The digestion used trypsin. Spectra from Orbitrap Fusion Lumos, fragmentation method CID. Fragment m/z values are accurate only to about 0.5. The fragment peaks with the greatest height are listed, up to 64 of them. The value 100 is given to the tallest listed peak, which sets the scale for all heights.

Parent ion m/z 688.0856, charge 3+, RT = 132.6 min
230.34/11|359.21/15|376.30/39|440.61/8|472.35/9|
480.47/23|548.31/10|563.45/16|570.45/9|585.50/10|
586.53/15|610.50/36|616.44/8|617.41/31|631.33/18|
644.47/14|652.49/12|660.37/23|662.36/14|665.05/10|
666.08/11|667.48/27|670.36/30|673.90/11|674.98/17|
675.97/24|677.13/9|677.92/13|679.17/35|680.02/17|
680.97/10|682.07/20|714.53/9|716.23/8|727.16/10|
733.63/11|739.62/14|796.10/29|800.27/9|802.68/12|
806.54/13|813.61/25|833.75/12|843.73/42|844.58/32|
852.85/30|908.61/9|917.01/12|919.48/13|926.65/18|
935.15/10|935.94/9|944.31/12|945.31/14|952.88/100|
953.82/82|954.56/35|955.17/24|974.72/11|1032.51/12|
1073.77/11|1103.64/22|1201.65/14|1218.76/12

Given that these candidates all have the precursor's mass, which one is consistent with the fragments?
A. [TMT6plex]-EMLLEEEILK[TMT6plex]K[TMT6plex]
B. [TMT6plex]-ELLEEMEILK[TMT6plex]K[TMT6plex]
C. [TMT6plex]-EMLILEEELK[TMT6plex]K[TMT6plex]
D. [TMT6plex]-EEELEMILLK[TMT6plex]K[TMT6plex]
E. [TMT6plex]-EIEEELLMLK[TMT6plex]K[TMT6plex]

Candidate B, [TMT6plex]-ELLEEMEILK[TMT6plex]K[TMT6plex]. Matched b and y ions: 10 for A, 15 for B, 8 for C, 8 for D and 7 for E.

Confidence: near certain, 99%
Ion assignments:
- y1, 376.30
- y6(2+), 610.50
- y10(2+), 852.85
- y9(2+), 796.10
- y4(2+), 480.47
- b7, 1103.64
- y7(2+), 674.98
- b1, 359.21
- y8(2+), 739.62
- b6, 974.72
- y2, 733.63
- b3, 585.50
- b2, 472.35
- b4, 714.53